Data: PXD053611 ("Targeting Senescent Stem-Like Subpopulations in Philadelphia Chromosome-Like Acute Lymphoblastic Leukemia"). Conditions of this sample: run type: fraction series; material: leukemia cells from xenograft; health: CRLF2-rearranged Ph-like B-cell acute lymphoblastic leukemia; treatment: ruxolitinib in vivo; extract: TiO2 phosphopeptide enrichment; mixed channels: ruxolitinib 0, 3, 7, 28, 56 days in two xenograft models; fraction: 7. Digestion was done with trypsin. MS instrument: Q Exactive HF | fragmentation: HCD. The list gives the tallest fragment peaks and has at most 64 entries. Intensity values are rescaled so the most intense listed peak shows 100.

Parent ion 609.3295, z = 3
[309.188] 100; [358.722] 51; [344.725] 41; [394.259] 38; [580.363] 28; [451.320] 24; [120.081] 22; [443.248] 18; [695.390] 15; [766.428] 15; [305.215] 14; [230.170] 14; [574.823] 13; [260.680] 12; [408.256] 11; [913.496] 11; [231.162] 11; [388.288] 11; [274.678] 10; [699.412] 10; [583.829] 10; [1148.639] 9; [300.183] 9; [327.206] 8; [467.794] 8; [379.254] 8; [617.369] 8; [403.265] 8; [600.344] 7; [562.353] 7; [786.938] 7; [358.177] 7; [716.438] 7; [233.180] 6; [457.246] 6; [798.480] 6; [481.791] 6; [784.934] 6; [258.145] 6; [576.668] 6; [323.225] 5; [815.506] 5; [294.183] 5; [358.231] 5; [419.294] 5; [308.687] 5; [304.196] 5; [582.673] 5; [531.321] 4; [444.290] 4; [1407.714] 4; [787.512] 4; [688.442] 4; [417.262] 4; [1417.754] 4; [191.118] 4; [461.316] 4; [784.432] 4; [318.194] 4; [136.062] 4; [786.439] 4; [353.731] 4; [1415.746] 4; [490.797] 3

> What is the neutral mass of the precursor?
1824.967 Da, from (m/z − 1.00728) × 3.

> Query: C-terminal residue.
Residue: lysine (K).

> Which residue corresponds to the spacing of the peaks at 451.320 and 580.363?
Subtraction gives 129.043, which matches the residue mass of glutamate (E) (129.043).

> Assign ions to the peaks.
451.32 y1
580.36 y2
695.39 y3
766.43 y4
461.32 b1
231.16 b1 2+
274.68 b2 2+
358.18 b3 2+
457.25 b5 2+
562.35 y2-H2O
531.32 b2-NH3
617.37 b3-H3PO4
309.19 b3-H3PO4 2+
716.44 b4-H3PO4
358.72 b4-H3PO4 2+
815.51 b5-H3PO4
408.26 b5-H3PO4 2+
481.79 b6-H3PO4 2+
1148.64 b8-H3PO4
574.82 b8-H3PO4 2+
576.67 parent-H3PO4 3+
913.50 parent 2+
120.08 F immonium
305.22 cleaved tag

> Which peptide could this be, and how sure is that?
{"[+304.2071]-RSS[+79.9663]VVFADEK[+304.2071]": "secure, 98%"}

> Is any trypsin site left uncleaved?
Yes; the enzyme missed 1, after R1.

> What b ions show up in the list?
b1, b2, b3 and b5.